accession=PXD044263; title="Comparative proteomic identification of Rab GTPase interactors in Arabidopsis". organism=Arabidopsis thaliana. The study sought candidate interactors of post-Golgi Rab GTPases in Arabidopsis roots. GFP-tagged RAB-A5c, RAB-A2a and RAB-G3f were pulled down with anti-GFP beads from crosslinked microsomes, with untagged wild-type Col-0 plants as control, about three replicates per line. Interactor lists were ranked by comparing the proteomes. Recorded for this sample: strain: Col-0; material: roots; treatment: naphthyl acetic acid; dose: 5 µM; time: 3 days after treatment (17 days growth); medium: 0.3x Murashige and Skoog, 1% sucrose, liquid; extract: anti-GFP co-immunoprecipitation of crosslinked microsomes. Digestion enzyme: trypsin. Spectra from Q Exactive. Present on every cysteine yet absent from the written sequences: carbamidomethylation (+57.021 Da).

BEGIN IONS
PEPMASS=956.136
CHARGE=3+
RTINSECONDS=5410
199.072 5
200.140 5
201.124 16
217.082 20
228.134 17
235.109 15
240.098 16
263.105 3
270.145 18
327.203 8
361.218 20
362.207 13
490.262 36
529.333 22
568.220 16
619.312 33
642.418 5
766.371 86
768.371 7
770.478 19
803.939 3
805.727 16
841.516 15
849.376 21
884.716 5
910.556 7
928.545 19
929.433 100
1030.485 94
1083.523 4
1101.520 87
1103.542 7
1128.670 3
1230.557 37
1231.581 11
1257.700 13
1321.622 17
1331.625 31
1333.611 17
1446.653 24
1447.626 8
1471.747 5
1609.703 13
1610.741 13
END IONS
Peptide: KLSSILQASLSEYDTEATYFEESVR
Match probability: 99%
Lower-ranked matches: n/a
Modifications: none | Molecular formula: C126H196N30O46 | Theoretical neutral mass: 2865.3920 Da | Bond coverage: 17 of 24 | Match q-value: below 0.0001 | Stretches of unproven order: K1-I5, L10-S11, S23-R25
Fragment assignments: 199.072 int. SE-H2O, 201.124 int. LS, 217.082 int. SE, 361.218 y3, 490.262 y4, 529.333 b5, 619.312 y5, 642.418 b6, 766.371 y6, 770.478 b7, 841.516 b8, 928.545 b9, 929.433 y7, 1030.485 y8, 1083.523 y9-H2O, 1101.520 y9, 1128.670 b11, 1230.557 y10, 1257.700 b12, 1331.625 y11, 1446.653 y12, 1609.703 y13